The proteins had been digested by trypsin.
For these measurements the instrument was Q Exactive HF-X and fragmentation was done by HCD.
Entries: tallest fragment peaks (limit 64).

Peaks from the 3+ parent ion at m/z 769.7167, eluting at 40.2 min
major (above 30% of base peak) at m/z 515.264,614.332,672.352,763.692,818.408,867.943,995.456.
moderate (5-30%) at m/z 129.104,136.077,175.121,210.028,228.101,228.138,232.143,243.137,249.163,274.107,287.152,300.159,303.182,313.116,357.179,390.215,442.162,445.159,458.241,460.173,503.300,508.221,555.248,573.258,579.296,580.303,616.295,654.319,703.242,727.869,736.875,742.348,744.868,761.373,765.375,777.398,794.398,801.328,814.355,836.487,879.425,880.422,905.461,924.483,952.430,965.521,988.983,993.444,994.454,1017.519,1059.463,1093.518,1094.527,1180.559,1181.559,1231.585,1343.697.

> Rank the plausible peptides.
DGTGELVYEPSGHEPHVIAGSR
Conf.: confident
Other contenders: none found

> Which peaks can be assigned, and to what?
- y1 +R, 175.12
- y4 +AGS, 390.22
- y5 +I, 503.30
- y8 +PHV, 836.49
- y9 +E, 965.52
- y11²⁺ +GH, 580.30
- y13 +PS, 1343.70
- y13²⁺, 672.35
- y14²⁺ +E, 736.88
- y15²⁺ +Y, 818.41
- y16²⁺ +V, 867.94
- y17²⁺ +L, 924.48
- y19²⁺ +GE, 1017.52
- b3 +DGT, 274.11
- b5 +GE, 460.17
- b6 +L, 573.26
- y14-H2O²⁺, 727.87
- b4-H2O, 313.12
- b5-H2O, 442.16
- b6-H2O, 555.25
- b7-H2O, 654.32
- EL internal, 243.14
- GEL internal, 300.16
- PSGHE internal, 508.22
- imm(Y), 136.08
Another precursor seems to contribute: QWM(ox)EEVKEPNDQYVGPEGR (3+, m/z 769.69): y2 232.14, y4 458.24, y5 515.26, y6 614.33, y7 777.40, y8 905.46, y11 1231.59